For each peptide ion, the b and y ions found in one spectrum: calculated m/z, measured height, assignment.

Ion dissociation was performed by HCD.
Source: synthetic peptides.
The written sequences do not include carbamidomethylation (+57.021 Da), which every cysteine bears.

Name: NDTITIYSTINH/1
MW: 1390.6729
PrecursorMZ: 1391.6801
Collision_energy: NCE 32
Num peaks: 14
156.0768 40 y1+
230.0771 26 b2+
270.1197 77 y2+
331.1248 26 b3+
383.2037 31 y3+
444.2089 33 b4+
484.2514 33 y4+
545.2566 53 b5+
571.2834 73 y5+
658.3406 44 b6+
734.3468 100 y6+
821.4039 36 b7+
847.4308 28 y7+
948.4785 37 y8+

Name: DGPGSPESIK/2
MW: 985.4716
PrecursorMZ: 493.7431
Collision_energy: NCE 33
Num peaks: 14
147.1128 31 y1+
173.0557 4 b2+
260.1969 4 y2+
270.1085 4 b3+
327.1299 2 b4+
347.2289 8 y3+
407.7189 100 y8++
414.1619 4 b5+
436.2296 6 y9++
476.2715 2 y4+
573.3243 46 y5+
660.3563 21 y6+
717.3777 40 y7+
814.4305 11 y8+

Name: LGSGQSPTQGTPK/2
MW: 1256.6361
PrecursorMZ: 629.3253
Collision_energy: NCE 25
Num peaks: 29
147.1128 2 y1+
171.1128 15 b2+
244.1656 62 y2+
258.1448 15 b3+
315.1663 8 b4+
316.1741 1 y6++
345.2133 7 y3+
364.7005 1 y7++
402.2347 16 y4+
408.2165 1 y8++
443.2249 27 b5+
472.2458 6 y9++
500.7565 7 y10++
530.2569 18 b6+
530.2933 5 y5+
544.2725 36 y11++
572.7833 27 y12++
627.3097 1 b7+
631.3409 5 y6+
728.3937 96 y7+
815.4258 100 y8+
856.4159 5 b9+
913.4374 2 b10+
943.4843 16 y9+
1000.5058 19 y10+
1014.4850 14 b11+
1087.5378 9 y11+
1111.5378 1 b12+
1144.5593 9 y12+

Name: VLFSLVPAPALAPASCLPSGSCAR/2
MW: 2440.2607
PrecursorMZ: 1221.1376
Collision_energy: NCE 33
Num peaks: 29
175.1190 1 y1+
213.1598 20 b2+
360.2282 8 b3+
406.1867 2 y3+
447.2602 26 b4+
493.2188 2 y4+
550.2402 2 y5+
560.3442 26 b5+
631.7844 4 y12++
637.2722 2 y6+
659.4127 8 b6+
667.3030 1 y13++
734.3250 20 y7+
807.8900 8 y16++
827.5026 1 b8+
847.4091 4 y8+
891.9349 5 y18++
941.4691 2 y19++
1007.4397 3 y9+
1094.4717 4 y10+
1165.5089 2 y11+
1262.5616 53 y12+
1333.5988 19 y13+
1446.6827 7 y14+
1517.7198 1 y15+
1614.7727 26 y16+
1685.8098 3 y17+
1782.8625 100 y18+
1881.9309 5 y19+

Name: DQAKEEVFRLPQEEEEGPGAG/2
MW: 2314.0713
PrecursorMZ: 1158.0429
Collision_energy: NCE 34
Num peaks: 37
147.0764 2 y2+
204.0979 6 y3+
244.0928 80 b2+
301.1506 100 y4+
315.1299 34 b3+
358.1721 55 y5+
443.2249 5 b4+
487.2147 8 y6+
572.2675 20 b5+
608.8196 1 b10++
616.2573 3 y7+
657.3461 2 b11++
701.3101 14 b6+
721.3754 4 b12++
745.2999 1 y8+
785.8966 5 b13++
800.3785 8 b7+
850.4179 8 b14++
914.9392 9 b15++
947.4469 3 b8+
979.4605 8 b16++
1000.9816 2 y18++
1007.9713 9 b17++
1036.5001 2 y19++
1056.4977 2 b18++
1085.0084 4 b19++
1099.4539 11 y11+
1100.5294 4 y20++
1103.5480 32 b9+
1120.5270 5 b20++
1212.5378 1 y12+
1216.6321 21 b10+
1313.6848 2 b11+
1368.6390 7 y13+
1441.7434 2 b12+
1515.7074 3 y14+
1570.7860 2 b13+

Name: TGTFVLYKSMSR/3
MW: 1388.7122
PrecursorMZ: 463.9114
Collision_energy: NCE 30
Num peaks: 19
159.0764 41 b2+
175.1190 12 y1+
260.1241 2 b3+
262.1510 8 y2+
304.6629 15 y5++
386.1945 17 y6++
393.1915 12 y3+
442.7366 42 y7++
480.2235 100 y4+
492.2708 52 y8++
565.8050 46 y9++
608.3076 65 b11++
608.3185 65 y5+
616.3288 41 y10++
644.8395 52 y11++
771.3818 84 y6+
884.4658 75 y7+
983.5342 24 y8+
1130.6027 2 y9+